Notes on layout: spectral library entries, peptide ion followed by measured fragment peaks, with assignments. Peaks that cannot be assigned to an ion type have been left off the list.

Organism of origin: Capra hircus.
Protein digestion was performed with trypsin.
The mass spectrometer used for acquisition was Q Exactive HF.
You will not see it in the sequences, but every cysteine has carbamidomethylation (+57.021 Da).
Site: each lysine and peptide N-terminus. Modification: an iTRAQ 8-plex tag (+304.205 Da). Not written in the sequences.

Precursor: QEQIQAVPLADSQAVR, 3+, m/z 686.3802
101.071; 0.36 [imm. Q]
102.055; 0.06 [imm. E]
158.092; 0.05 [y1-NH3]
172.109; 0.05 [int QA-CO]
175.119; 0.27 [y1]
183.149; 0.34 [int PL-CO]
197.129; 0.03 [int VP]
200.103; 0.08 [int QA]
211.144; 0.16 [int PL]
216.098; 0.05 [int SQ]
240.098; 0.09 [int EQ-H2O]
242.150; 0.11 [int QI]
257.160; 0.05 [y2-NH3]
258.108; 0.08 [int EQ]
287.135; 0.04 [int SQA]
397.208; 0.12 [int PLAD]
402.162; 0.04 [int ADSQ]
405.274; 0.04 [a1]
433.267; 0.51 [b1]
534.314; 0.04 [a2]
560.315; 0.50 [y5]
562.309; 0.37 [b2]
662.376; 0.09 [a3]
675.341; 0.12 [y6]
690.368; 0.96 [b3]
746.379; 0.31 [y7]
775.456; 0.07 [a4]
803.452; 0.36 [b4]
859.463; 0.18 [y8]
931.511; 0.27 [b5]
938.505; 0.04 [y9-H2O]
956.516; 1.00 [y9]
1002.546; 0.21 [b6]
1055.585; 0.03 [y10]
1126.622; 0.05 [y11]
Estimated confidence: high, 99%